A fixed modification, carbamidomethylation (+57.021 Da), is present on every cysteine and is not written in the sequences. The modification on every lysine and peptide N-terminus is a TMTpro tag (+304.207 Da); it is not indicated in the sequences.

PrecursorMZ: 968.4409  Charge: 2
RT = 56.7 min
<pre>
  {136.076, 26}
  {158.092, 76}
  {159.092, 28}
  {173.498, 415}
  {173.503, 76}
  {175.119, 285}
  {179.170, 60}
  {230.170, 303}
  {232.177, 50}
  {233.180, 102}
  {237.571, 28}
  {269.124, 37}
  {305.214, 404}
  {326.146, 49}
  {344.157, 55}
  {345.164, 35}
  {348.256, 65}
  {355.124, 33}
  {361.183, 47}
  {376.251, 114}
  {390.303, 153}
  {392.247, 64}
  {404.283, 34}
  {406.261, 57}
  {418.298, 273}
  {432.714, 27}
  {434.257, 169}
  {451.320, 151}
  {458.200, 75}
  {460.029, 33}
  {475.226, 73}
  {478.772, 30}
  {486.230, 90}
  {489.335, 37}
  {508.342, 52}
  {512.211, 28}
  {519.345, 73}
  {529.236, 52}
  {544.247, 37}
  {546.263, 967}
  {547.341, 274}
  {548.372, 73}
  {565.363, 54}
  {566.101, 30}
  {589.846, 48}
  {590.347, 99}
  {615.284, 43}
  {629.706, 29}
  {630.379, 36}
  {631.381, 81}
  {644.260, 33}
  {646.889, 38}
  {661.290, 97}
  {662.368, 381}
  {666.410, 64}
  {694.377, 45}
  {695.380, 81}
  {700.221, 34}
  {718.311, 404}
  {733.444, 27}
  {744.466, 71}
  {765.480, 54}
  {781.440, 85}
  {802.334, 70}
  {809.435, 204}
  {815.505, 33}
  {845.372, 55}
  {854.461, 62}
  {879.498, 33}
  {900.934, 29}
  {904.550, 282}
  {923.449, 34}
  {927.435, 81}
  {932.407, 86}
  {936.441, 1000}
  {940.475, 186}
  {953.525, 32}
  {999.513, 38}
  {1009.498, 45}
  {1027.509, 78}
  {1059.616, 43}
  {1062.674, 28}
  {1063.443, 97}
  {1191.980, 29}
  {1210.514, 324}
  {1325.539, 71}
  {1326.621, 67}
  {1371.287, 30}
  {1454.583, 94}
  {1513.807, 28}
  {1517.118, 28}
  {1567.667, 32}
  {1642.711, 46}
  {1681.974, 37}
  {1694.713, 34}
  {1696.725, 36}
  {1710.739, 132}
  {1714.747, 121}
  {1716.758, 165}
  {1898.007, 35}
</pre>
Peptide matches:
1. LEDFMSTM(ox)DANGER, probability 99%
Modified residues: oxidation on M8; Calculated monoisotopic mass: 1934.8675 Da; Precursor mass error: -0.1 ppm; Share of listed intensity explained: 53%; Protein match: Spectrin beta chain, non-erythrocytic 2 (Sptbn2, Q9QWN8); Position in protein: 1214-1227; Taxon: Rattus norvegicus; Precursor neutral mass: 1934.867 Da
Peak assignments:
y1 +R: 175.119
y3 +GE: 361.183
y4 +N: 475.226
y5 +A: 546.263
y6 +D: 661.290
b1 +L: 418.298
b2 +E: 547.341
b3 +D: 662.368
b4 +F: 809.435
b5 +M: 940.475
b6 +S: 1027.509
y1-NH3: 158.092
y3-NH3: 344.157
y4-NH3: 458.200
y5-NH3: 529.236
y6-NH3: 644.260
y8-CH4SO: 845.372
y9-CH4SO: 932.407
y10-CH4SO: 1063.443
y11-CH4SO: 1210.514
y12-CH4SO: 1325.539
y13-CH4SO: 1454.583
b6-H2O: 1009.498
b9-CH4SO: 1326.621
a1: 390.303
a2: 519.345
a4: 781.440
a6: 999.513
precursor-CH4SO++: 936.441
whole tag: 305.214

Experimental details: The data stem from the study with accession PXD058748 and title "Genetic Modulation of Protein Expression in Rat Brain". This one is from Rattus norvegicus. Recorded for this sample: material: whole brain. Digest: trypsin. Note that the data were acquired on Orbitrap Fusion with HCD fragmentation.